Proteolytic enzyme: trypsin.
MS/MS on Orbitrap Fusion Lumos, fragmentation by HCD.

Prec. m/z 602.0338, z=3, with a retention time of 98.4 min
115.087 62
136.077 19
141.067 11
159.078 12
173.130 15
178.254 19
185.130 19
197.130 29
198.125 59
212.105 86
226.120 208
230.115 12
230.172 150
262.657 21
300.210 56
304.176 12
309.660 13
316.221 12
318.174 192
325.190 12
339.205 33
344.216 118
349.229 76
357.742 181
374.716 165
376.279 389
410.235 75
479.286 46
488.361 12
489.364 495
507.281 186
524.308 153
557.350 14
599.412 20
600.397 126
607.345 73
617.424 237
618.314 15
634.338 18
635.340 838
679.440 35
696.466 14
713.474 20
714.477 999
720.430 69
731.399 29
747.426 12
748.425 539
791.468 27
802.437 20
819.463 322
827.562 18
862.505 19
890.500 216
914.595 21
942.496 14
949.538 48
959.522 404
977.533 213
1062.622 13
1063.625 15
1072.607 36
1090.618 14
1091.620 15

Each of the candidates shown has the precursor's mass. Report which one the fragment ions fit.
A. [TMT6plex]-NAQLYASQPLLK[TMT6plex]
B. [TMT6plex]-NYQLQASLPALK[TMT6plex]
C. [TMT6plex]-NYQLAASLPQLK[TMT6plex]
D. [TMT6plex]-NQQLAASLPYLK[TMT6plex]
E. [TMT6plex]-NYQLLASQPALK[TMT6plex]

C, sequence [TMT6plex]-NYQLAASLPQLK[TMT6plex]. Counting the matched b and y ions gives 8 for A, 6 for B, 15 for C, 3 for D and 6 for E.

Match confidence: 99%
Labelled peaks:
714.477  y_4
635.340  b_3
748.425  b_4
489.364  y_2
959.522  b_7-H2O
376.279  y_1
819.463  b_5
617.424  y_3
890.500  b_6
977.533  b_7
226.120  internal-PQ
507.281  b_2
357.742  y_4++
230.172  tag ion
600.397  y_3-NH3
344.216  b_1
212.105  internal-AAS-H2O
349.229  y_4-NH3++
607.345  a_3
720.430  a_4
198.125  internal-PQ-CO
949.538  a_7
479.286  a_2
1072.607  b_8-H2O
339.205  internal-LPQ
731.399  b_4-NH3
791.468  a_5
914.595  y_6
802.437  b_5-NH3
599.412  y_3-H2O
136.077  imm(Y)
862.505  a_6
185.130  internal-LA
827.562  y_5
1063.625  a_8 13C
618.314  b_3-NH3
1091.620  b_8 13C
1090.618  b_8
696.466  y_4-H2O
1062.622  a_8
316.221  a_1
159.078  internal-AS
230.115  internal-AAS
141.067  internal-AS-H2O